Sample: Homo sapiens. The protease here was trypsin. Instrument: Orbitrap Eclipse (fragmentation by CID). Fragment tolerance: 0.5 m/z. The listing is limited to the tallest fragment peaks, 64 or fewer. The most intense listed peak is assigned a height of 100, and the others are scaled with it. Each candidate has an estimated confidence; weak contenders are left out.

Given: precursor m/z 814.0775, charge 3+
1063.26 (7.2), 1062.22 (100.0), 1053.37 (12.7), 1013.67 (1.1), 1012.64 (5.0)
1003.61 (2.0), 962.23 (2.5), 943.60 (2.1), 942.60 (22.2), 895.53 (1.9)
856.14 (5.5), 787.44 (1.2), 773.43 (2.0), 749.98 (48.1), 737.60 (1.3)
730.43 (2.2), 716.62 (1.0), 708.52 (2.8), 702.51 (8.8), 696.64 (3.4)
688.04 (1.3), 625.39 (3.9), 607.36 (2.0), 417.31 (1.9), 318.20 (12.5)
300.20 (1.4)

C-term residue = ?
Serine, written S.

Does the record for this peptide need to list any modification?
Yes, the following: a TMTpro tag on the N-terminus and a TMTpro tag on K9.

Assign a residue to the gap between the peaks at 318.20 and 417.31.
They sit 99.11 apart, and that matches valine (V) (residue mass 99.07).

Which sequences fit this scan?
[TMTpro]-DSVMSANGK[TMTpro]PDPDTVPDS
How sure: 99%

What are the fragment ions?
318.20 → y3
417.31 → y4
730.43 → y7
749.98 → b9++
856.14 → b11++
895.53 → b6
942.60 → y9
943.60 → y9 isotope
962.23 → b13++
1003.61 → b14-H2O++
1012.64 → b14++
1053.37 → b15-H2O++
1062.22 → b15++

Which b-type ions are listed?
b6, b9, b11, b13, b14 and b15.

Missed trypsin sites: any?
No.

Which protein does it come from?
Large ribosomal subunit protein uL10m (MRPL10, Q7Z7H8), residues 244 to 261.